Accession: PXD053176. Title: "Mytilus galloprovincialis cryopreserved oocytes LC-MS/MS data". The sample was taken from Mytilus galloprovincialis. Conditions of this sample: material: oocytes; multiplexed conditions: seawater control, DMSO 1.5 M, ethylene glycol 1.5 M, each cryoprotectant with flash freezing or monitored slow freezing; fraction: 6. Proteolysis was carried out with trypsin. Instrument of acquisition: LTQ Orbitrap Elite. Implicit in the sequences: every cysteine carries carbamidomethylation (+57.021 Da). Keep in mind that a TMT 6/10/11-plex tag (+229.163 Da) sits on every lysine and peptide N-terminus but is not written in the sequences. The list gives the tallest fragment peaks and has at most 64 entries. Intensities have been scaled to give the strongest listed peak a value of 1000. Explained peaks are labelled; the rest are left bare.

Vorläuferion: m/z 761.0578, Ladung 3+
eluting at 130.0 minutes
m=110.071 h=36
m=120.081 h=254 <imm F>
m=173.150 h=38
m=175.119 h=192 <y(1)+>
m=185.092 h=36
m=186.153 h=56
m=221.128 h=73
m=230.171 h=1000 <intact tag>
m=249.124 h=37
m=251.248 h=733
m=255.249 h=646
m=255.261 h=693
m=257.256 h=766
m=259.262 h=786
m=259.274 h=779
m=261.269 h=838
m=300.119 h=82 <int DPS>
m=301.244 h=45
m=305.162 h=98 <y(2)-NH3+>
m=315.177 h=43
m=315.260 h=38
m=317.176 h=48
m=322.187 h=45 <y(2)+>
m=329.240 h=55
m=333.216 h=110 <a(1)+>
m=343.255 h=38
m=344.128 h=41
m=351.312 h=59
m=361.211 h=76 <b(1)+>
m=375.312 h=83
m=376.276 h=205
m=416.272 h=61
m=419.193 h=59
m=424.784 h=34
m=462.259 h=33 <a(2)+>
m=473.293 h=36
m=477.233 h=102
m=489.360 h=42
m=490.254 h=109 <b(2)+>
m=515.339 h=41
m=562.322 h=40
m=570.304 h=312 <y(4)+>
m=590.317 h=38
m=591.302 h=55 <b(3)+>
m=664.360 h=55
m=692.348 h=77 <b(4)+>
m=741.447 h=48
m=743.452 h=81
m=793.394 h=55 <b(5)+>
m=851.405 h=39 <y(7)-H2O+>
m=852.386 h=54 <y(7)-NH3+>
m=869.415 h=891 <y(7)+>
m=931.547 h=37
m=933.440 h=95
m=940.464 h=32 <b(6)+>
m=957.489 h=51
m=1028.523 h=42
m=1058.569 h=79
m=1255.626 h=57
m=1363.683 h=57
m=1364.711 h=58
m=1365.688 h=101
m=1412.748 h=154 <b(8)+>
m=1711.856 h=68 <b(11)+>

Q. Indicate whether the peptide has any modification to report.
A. No modification to report.

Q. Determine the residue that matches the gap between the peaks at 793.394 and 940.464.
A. The match is phenylalanine (F): gap 147.070, residue mass 147.068.

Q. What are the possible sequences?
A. METTTFKDPSDFTFR
ID confidence: secure

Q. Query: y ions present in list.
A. y1, y2, y4 and y7.